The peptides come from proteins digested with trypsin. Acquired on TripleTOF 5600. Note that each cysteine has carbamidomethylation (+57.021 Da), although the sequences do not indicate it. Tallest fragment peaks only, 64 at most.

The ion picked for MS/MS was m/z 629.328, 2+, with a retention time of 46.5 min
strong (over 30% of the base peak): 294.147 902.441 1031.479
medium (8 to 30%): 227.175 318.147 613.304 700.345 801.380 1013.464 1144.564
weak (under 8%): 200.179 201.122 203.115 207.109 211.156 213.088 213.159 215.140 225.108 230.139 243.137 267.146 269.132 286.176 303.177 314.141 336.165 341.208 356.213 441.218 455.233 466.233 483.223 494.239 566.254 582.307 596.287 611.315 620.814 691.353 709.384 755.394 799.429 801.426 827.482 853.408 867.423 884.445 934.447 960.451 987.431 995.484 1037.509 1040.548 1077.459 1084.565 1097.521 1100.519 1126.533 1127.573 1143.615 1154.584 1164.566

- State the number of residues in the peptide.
  Peptide length = 10 residues.

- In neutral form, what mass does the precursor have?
  It is 1256.641 Da, since (m/z − 1.00728) × 2 gives that value.

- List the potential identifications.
  ILETTSFYQR
Chance of being right: 99%
Also possible: none

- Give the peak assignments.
  b2 (227.175), y2 (303.177), b3 (356.213), y3 (466.233), y4-NH3 (596.287), y4 (613.304), p-NH3²⁺ (620.814), y5 (700.345), y6 (801.380), y7 (902.441), y8-H2O (1013.464), y8 (1031.479), y9-H2O (1126.533), y9 (1144.564)

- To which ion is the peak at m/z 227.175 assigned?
  m/z 227.175, ion b2, the first 2 residues (IL), charge 1+.